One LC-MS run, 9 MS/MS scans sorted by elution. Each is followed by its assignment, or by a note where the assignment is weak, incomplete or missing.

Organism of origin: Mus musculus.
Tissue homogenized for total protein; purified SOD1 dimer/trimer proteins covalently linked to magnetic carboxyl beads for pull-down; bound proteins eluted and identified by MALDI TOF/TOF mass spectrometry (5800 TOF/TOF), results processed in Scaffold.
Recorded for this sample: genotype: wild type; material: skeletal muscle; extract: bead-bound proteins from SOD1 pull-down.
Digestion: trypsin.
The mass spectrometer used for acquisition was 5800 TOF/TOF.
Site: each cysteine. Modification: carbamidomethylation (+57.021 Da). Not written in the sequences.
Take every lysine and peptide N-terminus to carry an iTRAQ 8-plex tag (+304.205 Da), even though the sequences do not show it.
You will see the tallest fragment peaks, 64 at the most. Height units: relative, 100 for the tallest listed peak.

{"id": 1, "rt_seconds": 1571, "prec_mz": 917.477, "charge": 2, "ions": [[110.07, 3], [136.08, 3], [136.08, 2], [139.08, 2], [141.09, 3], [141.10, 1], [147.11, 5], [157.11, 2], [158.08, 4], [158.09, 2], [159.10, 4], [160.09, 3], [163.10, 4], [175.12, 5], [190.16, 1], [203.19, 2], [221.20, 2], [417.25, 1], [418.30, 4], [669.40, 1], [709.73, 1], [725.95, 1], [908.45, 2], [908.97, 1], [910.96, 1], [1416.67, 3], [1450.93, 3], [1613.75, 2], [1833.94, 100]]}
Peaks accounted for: y1 = 175.12; y3 = 417.25; y8 = 908.45; y14 = 1416.67; b1 = 418.30; b4 = 669.40; y1-H2O = 157.11; y1-NH3 = 158.09; parent-NH3++ = 908.97; parent = 1833.94; imm(H) = 110.07; imm(Y) = 136.08
Peptide: IGGHGAEYGAEALER
Estimated confidence: 90%

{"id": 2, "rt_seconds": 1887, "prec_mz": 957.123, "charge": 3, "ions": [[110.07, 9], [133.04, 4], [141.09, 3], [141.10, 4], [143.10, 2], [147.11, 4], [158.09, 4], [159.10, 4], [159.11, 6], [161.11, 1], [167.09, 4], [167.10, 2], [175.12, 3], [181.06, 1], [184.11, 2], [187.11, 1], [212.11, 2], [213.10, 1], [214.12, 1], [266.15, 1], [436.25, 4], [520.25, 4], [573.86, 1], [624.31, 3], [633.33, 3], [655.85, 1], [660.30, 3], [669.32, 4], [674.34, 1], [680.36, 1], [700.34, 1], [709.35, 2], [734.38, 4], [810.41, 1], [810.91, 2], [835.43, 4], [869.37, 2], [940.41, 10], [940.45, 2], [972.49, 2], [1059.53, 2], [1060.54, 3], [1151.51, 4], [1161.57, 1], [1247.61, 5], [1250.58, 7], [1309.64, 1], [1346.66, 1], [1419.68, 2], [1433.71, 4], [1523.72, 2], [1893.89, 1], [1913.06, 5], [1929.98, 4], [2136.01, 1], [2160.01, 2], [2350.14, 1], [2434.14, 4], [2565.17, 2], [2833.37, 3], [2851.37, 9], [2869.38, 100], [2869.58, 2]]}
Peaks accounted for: y1 = 175.12; y6 = 520.25; y7 = 633.33; y8 = 734.38; y9 = 835.43; y10 = 972.49; y11 = 1059.53; y13 = 1247.61; y13++ = 624.31; y14 = 1346.66; y15 = 1433.71; y17++ = 810.41; y20 = 1929.98; y25 = 2434.14; b1 = 436.25; b4 = 709.35; b5 = 869.37; b6 = 940.41; b8 = 1151.51; b9 = 1250.58; b12 = 1523.72; b18 = 2136.01; b20 = 2350.14; y1-NH3 = 158.09; b11-NH3 = 1419.68; parent = 2869.38; imm(H) = 110.07; imm(C(cam)) = 133.04; y17++ isotope = 810.91
Peptide: MSGECAPNVSVSVSTSHTTISGGGSR
Estimated confidence: 99%

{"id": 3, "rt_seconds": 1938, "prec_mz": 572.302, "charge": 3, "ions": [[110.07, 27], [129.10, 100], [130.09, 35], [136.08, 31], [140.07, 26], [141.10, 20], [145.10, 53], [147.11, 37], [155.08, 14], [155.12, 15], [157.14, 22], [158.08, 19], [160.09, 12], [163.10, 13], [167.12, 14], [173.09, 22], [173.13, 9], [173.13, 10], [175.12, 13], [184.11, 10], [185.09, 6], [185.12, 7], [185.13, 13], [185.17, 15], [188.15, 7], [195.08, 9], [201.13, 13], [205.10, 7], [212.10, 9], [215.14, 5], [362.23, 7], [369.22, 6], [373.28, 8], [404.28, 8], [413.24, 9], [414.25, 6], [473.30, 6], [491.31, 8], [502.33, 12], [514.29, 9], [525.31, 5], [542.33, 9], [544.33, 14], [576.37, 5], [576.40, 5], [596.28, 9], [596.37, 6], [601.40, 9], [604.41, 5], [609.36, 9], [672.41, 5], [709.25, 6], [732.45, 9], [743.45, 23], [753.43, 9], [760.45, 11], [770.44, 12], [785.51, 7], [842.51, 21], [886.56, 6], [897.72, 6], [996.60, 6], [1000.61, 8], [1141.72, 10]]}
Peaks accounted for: y1 = 175.12; y3++ = 160.09; y6 = 596.28; b1 = 404.28; b2 = 491.31; b3 = 604.41; b5 = 732.45; b2-H2O = 473.30; a3 = 576.40; imm(Y) = 136.08
Peptide: VSLAGACGVGGYGSR
Estimated confidence: 90%

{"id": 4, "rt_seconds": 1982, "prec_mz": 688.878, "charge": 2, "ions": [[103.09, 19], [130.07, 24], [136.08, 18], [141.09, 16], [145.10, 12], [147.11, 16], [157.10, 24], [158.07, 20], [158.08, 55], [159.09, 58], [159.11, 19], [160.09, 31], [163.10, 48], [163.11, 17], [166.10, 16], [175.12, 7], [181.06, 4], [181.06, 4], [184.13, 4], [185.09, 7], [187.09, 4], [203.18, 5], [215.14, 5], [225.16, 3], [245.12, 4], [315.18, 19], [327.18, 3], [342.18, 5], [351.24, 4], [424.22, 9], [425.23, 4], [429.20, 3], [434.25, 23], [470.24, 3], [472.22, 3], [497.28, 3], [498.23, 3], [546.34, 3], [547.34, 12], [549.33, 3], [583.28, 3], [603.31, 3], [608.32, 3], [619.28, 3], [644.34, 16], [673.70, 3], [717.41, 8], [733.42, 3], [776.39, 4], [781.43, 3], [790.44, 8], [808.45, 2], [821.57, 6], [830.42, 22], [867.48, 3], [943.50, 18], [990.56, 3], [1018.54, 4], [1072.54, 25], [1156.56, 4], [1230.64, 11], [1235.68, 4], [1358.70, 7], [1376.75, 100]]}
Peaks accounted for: y1 = 175.12; y6 = 644.34; y7 = 830.42; y8 = 943.50; b1 = 434.25; b2 = 547.34; b3 = 733.42; b4 = 790.44; b6 = 1018.54; y2-NH3 = 245.12; y3-NH3 = 342.18; y4-H2O = 470.24; a6 = 990.56; parent = 1376.75; int(WGVE) = 472.22; imm(W) = 159.09
Peptide: EIWGVEPSR
Estimated confidence: 99%

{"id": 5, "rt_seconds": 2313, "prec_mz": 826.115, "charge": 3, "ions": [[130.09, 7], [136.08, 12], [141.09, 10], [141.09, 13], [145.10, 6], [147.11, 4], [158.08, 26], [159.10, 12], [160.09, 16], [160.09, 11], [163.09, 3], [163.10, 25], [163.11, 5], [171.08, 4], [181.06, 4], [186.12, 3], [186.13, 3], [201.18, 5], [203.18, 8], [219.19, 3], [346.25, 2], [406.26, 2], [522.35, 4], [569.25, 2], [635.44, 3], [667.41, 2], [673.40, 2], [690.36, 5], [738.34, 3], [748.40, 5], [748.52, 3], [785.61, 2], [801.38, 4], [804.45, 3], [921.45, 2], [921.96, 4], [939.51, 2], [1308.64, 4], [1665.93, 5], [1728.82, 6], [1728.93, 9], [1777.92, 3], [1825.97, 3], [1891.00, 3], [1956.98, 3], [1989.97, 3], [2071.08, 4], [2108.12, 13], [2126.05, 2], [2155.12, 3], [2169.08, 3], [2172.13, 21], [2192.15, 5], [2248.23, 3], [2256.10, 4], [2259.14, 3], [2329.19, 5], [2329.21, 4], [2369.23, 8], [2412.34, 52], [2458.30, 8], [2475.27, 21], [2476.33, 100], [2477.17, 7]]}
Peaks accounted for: y2 = 522.35; y3 = 635.44; y4 = 748.52; y11 = 1728.93; y14 = 2071.08; b1 = 406.26; b4 = 748.40; b8 = 1308.64; b11 = 1728.82; b12++ = 921.45; y12-H2O = 1825.97; parent = 2476.33; imm(Y) = 136.08; b12++ isotope = 921.96
Peptide: TLNDM[Oxidation]RQEYEQLIAK
Estimated confidence: 90%

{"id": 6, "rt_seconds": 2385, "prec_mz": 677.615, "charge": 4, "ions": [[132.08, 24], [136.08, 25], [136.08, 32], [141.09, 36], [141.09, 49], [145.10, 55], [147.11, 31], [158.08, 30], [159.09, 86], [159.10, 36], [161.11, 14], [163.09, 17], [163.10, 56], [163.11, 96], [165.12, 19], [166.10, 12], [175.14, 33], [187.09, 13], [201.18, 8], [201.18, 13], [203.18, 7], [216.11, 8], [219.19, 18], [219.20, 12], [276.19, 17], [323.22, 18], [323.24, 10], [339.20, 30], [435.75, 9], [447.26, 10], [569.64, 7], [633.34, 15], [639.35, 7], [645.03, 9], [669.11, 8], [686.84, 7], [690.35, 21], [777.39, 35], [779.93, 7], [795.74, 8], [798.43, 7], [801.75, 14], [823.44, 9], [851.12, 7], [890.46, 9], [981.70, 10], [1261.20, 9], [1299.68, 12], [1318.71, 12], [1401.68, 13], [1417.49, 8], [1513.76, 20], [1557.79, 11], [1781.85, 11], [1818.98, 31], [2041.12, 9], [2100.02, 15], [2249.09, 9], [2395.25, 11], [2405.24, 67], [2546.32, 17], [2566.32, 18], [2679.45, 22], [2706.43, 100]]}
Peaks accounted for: no assignments
Peptide: none found

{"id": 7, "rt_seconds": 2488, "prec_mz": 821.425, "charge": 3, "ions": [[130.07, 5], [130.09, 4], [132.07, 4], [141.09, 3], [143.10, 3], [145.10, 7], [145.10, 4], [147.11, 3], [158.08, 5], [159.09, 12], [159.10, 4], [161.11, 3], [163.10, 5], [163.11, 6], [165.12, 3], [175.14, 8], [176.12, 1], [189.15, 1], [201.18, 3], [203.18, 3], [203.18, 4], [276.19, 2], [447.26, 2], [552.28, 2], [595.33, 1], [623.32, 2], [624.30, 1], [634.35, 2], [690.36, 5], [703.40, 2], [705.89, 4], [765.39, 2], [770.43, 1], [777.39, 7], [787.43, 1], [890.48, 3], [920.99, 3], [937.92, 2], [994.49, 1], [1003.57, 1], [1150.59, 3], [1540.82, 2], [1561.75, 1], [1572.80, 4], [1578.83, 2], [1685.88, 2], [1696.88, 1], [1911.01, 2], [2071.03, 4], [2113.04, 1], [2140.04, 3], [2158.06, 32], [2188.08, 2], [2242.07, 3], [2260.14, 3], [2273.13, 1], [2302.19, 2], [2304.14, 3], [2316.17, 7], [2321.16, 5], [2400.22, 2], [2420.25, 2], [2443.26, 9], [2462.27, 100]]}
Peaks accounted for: y14 = 1572.80; y15 = 1685.88; y18 = 2071.03; b4 = 777.39; b5 = 890.48; parent = 2462.27
Peptide: SQQELDDALQIGSLREEAR
Estimated confidence: 60%

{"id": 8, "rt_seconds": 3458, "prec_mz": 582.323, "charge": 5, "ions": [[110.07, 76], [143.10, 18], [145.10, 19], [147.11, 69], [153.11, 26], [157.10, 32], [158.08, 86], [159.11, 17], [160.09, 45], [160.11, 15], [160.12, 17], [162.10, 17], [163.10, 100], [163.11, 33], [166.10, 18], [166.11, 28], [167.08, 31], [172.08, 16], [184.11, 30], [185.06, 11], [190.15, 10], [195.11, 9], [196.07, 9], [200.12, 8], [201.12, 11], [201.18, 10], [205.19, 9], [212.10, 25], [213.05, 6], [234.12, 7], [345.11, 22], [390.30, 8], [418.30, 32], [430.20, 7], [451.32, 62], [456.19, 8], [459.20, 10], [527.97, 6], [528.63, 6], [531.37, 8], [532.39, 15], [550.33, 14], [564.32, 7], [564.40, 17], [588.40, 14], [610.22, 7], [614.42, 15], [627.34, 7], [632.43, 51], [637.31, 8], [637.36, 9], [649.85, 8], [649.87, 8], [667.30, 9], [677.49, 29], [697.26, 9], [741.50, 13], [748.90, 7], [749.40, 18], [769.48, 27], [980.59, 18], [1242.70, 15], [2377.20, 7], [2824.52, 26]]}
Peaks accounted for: y1 = 451.32; y2 = 564.40; y3 = 677.49; y18 = 2377.20; b1 = 418.30; b2 = 531.37; b3 = 632.43; b4 = 769.48; b6 = 980.59; b7++ = 564.32; b3-H2O = 614.42; a1 = 390.30; imm(H) = 110.07
Peptide: IITHPNFNGNTLDNDIM[Oxidation]LIK
Estimated confidence: 99%

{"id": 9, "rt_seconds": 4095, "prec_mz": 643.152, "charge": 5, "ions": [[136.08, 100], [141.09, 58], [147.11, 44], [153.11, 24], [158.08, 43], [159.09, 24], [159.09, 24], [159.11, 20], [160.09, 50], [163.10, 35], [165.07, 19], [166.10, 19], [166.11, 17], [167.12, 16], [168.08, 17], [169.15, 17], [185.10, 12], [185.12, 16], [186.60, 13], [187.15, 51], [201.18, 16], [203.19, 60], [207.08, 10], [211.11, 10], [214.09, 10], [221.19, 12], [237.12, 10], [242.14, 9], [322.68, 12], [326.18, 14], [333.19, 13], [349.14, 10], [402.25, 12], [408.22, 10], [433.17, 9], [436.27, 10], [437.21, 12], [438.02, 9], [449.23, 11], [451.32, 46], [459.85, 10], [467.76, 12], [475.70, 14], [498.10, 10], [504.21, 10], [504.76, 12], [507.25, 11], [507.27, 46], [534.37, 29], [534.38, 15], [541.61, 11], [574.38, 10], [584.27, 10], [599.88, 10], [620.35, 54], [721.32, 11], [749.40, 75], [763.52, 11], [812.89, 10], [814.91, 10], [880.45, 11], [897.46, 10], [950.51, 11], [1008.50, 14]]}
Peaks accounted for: y1 = 451.32; y4++ = 534.37; b2 = 507.27; b3 = 620.35; b4 = 749.40; b6 = 1008.50; int(YETL) = 507.25; imm(Y) = 136.08
Peptide: SDLEMQYETLQEELMALKK
Estimated confidence: 90%